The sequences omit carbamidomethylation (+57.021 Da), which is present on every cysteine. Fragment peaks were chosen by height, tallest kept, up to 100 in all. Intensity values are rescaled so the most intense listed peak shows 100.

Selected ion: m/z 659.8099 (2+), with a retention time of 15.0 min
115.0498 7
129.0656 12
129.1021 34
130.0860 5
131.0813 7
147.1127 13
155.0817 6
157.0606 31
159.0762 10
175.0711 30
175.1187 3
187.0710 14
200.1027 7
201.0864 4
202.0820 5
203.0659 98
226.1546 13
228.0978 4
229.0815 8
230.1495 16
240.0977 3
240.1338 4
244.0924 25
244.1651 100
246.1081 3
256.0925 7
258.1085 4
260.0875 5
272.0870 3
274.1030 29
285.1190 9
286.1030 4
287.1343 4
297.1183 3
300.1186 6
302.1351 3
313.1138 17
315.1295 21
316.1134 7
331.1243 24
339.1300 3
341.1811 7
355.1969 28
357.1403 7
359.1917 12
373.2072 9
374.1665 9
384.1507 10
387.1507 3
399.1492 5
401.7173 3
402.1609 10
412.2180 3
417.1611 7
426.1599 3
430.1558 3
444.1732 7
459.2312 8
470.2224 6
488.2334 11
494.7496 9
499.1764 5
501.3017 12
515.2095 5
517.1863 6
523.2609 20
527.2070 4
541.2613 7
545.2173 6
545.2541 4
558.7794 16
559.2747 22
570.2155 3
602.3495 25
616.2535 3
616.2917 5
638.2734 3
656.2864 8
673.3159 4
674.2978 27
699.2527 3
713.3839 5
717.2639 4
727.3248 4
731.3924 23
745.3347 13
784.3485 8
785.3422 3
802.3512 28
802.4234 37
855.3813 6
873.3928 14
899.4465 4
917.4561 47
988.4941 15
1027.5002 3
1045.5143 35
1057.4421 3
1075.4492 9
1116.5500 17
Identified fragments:
- 244.1651: y2
- 203.0659: b2
- 917.4561: y8
- 802.4234: y7
- 1045.5143: y10
- 129.1021: y1-H2O
- 175.0711: a2
- 274.1030: b3
- 355.1969: y3-H2O
- 244.0924: internal-N[+0.9840]AG
- 602.3495: y5
- 331.1243: b4
- 731.3924: y6
- 315.1295: internal-N[+0.9840]AGA
- 523.2609: y10^2+
- 1116.5500: y11
- 313.1138: b4-H2O
- 230.1495: internal-TK
- 558.7794: y11^2+
- 988.4941: y9
- 187.0710: internal-N[+0.9840]A
- 226.1546: y2-H2O
- 147.1127: y1
- 129.0656: internal-AG
- 359.1917: internal-ETK
- 501.3017: y4
- 488.2334: internal-ETKE
- 384.1507: b5-H2O
- 402.1609: b5
- 159.0762: internal-N[+0.9840]A-CO
- 373.2072: y3
- 494.7496: y9^2+
- 1075.4492: b11
- 374.1665: a5
- 459.2312: y8^2+
- 256.0925: b3-H2O
- 200.1027: internal-AGA
- 341.1811: internal-ETK-H2O
- 316.1134: internal-DAE
- 417.1611: internal-DAET
- 517.1863: b6
- 499.1764: b6-H2O
- 130.0860: y1-NH3
- 616.2917: y12^2+
- 713.3839: y6-H2O
- 717.2639: b8
- 899.4465: y8-H2O
- 201.0864: internal-AE
- 258.1085: internal-ADA
- 387.1507: internal-ADAE
- 1057.4421: b11-H2O
- 302.1351: internal-AET
- 570.2155: b7-H2O
- 1027.5002: y10-H2O
- 401.7173: y7^2+
- 246.1081: a3
- 699.2527: b8-H2O
Candidate sequences: {"SN[+0.9840]AGADAETKEPK": "99%"}
Theoretical neutral mass: 1317.6048 Da | Error: +0.3 ppm | Backbone bonds with an ion: 12 of 12 | Organism: Homo sapiens | Residues whose order the peaks leave open: none

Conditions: The analysed material came from Homo sapiens. Recorded for this sample: clinical group: histologically normal; time: adult; material: testis; extract: basic reversed-phase peptide fractionation; method: basic reversed-phase fractionation, LTQ Orbitrap Elite; fraction: 07. Enzymatic digestion was performed using trypsin. Fragmentation | HCD.